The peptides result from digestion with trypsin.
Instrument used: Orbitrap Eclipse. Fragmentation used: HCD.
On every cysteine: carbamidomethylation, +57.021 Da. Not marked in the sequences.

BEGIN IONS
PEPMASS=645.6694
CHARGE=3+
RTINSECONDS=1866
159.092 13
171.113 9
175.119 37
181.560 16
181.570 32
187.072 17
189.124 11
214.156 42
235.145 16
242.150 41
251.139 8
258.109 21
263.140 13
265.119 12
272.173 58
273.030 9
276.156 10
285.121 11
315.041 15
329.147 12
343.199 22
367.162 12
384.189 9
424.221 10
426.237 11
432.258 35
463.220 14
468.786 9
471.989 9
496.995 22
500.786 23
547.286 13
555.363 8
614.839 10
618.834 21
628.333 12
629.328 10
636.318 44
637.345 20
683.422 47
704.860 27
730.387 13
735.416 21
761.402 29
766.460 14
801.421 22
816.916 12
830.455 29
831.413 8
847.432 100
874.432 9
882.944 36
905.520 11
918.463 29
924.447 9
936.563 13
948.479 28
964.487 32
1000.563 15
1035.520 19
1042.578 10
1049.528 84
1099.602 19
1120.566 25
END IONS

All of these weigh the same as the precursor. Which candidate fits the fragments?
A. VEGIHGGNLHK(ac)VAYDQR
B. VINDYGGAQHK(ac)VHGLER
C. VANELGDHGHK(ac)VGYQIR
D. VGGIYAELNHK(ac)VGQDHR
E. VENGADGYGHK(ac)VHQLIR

Candidate C.

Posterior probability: 99%
Ions assigned: {"175.119": "y1", "882.944": "y15^2+", "761.402": "y13^2+", "918.463": "y16^2+", "704.860": "y12^2+", "618.834": "y10^2+", "735.416": "y6", "1099.602": "y9", "816.916": "y14-H2O^2+", "905.520": "y7", "1042.578": "y8", "874.432": "y15-NH3^2+", "171.113": "b2"}